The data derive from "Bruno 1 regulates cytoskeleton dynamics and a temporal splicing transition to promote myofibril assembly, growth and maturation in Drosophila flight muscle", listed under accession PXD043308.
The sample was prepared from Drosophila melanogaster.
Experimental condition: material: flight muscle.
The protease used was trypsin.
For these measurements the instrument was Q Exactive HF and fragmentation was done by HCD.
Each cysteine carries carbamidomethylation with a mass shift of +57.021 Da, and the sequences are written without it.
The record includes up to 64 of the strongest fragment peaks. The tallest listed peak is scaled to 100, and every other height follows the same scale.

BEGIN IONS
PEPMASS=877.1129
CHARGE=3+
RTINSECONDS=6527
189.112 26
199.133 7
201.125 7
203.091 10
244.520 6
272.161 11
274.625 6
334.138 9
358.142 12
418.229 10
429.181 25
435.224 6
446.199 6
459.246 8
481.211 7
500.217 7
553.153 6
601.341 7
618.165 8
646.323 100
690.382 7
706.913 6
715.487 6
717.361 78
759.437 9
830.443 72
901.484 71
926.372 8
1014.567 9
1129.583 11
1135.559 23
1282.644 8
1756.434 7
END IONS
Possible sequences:
- TGLYLAASASAEFFADIALAPMEAAK (90%)
Monoisotopic mass: 2628.3145 Da; Precursor mass error: +0.9 ppm; Matched intensity: 79%; From protein: Phosphate carrier protein, mitochondrial (Mpcp1, Q7JUS9); Position in protein: 172-197; Order not shown by the fragments: T1-L3, L5-A7, S8-E12, F14-A15, P21-M22, E23-K26
Fragment ions:
  418.229 y4
  646.323 y6
  717.361 y7
  830.443 y8
  901.484 y9
  1014.567 y10
  1129.583 y11
  272.161 b3
  435.224 b4
  690.382 b7
  1135.559 b12
  1282.644 b13
  201.125 y2-NH3
  334.138 int FAD
  358.142 int PME
  429.181 int APME
  481.211 int FFAD
  500.217 int PMEAA